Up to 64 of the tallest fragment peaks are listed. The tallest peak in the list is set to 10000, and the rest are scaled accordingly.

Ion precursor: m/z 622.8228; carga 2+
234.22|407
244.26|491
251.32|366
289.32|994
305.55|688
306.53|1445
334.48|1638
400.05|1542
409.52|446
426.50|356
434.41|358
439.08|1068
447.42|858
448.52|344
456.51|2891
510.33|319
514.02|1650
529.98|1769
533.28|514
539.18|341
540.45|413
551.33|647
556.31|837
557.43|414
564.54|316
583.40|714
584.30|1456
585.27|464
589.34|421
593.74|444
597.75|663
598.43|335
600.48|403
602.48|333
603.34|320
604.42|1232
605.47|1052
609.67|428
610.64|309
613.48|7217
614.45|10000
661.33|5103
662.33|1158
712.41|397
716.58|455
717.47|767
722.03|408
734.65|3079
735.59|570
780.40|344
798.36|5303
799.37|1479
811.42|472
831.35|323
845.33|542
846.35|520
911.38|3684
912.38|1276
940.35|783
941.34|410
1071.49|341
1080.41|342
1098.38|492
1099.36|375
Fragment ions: {"434.41": "y4", "533.28": "y5", "604.42": "y6", "661.33": "y7", "798.36": "y8", "400.05": "y8^2", "911.38": "y9", "456.51": "y9^2", "529.98": "y10^2", "584.30": "b4", "712.41": "b6", "811.42": "b7", "940.35": "b8", "780.40": "y8-H2O", "1080.41": "b10-H2O", "556.31": "a4", "447.42": "b3 or y9-H2O^2", "613.48": "precursor-H2O^2", "585.27": "b4 iso1", "662.33": "y7 iso1", "799.37": "y8 iso1", "912.38": "y9 iso1", "941.34": "b8 iso1"}
Plausible peptides:
1. WFLHGAVESAK (very high, 99%)
PTMs: none | Theoretical neutral mass: 1243.6350 Da | Matched intensity: 53% | Cleavages seen: 8 of 10 | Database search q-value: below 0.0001 | Species: Bemisia tabaci | Observed mass: 1243.631 Da | Order taken from the database: S9-K11

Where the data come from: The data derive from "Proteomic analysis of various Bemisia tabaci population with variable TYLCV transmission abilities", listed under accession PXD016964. organism=Bemisia tabaci. Conditions of this sample: material: whole adult insects; medium: cotton seedlings. Proteolysis was carried out with trypsin. Spectra from LTQ Orbitrap Velos. Expect fragment mass errors of up to 0.5 m/z.